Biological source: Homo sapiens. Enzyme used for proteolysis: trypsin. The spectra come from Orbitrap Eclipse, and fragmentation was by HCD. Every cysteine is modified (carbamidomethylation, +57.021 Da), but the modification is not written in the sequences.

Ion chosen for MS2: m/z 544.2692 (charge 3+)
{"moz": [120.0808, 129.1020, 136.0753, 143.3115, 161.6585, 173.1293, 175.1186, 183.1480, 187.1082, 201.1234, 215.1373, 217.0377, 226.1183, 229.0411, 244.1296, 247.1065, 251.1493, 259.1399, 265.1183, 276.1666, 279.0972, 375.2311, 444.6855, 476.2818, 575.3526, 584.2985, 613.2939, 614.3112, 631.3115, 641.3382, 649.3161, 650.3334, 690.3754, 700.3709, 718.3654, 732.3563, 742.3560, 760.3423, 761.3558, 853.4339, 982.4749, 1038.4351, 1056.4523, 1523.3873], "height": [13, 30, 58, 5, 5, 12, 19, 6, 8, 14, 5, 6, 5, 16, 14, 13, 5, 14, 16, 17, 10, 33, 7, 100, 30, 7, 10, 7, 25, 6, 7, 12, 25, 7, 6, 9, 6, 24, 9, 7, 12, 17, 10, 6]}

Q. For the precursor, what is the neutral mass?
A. 1629.786 Da, from (m/z − 1.00728) × 3.

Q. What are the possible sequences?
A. EYDKLEYDVTVTR (99%)

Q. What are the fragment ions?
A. {"136.08": "Y immonium", "173.13": "internal-VT-CO", "175.12": "y1", "201.12": "internal-VT", "244.13": "internal-DK", "259.14": "y2-NH3", "265.12": "a2", "276.17": "y2", "279.10": "internal-YD", "375.23": "y3", "476.28": "y4", "575.35": "y5", "631.31": "b5-H2O", "649.32": "b5", "690.38": "y6", "760.34": "b6-H2O", "853.43": "y7", "982.47": "y8", "1038.44": "b8-H2O", "1056.45": "b8"}

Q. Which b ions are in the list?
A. b5 and b8.

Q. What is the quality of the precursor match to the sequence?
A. The expected m/z is 544.2701, making the error -1.7 ppm.

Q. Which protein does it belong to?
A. Pleckstrin homology domain-containing family A member 5 (PLEKHA5, Q9HAU0), residues 721 to 733.

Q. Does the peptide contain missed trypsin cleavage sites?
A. The missed-cleavage count is 1, with no cut after K4.